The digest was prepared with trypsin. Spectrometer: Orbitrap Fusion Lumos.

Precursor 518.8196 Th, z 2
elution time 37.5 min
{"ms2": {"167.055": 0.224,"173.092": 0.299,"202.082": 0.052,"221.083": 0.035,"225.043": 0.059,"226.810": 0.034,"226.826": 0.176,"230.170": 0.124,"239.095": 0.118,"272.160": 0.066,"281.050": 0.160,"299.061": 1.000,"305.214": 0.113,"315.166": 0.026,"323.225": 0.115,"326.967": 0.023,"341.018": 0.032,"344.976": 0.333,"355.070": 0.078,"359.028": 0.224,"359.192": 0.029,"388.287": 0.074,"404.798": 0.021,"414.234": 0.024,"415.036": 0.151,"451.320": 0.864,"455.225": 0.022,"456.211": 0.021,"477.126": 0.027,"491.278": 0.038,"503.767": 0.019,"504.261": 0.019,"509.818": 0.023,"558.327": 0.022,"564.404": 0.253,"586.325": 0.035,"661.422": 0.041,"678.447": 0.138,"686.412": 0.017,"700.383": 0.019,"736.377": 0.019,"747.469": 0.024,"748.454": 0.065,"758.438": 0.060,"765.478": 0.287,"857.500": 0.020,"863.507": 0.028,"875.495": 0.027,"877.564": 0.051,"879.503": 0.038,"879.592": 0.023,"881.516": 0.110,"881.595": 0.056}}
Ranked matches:
* TAVSNIK[TMTpro]	0.98
Formula: C39[13C]7H82N10[15N]2O14; Precursor error: -0.2 ppm; Intensity explained: 40%; Backbone bonds with an ion: 5 of 6; Taxon: Bdellovibrio bacteriovorus; Measured neutral mass: 1035.625 Da; Residues whose order the peaks leave open: T1-A2
Peaks accounted for: [(173.092, "b2"), (272.160, "b3"), (305.214, "tag ion"), (315.166, "SNI internal"), (359.192, "b4"), (414.234, "VSNI internal"), (451.320, "y1"), (455.225, "b5-H2O"), (456.211, "b5-NH3"), (509.818, "precursor-H2O++"), (558.327, "a6"), (564.404, "y2"), (586.325, "b6"), (661.422, "y3-NH3"), (678.447, "y3"), (747.469, "y4-H2O"), (748.454, "y4-NH3"), (765.478, "y4")]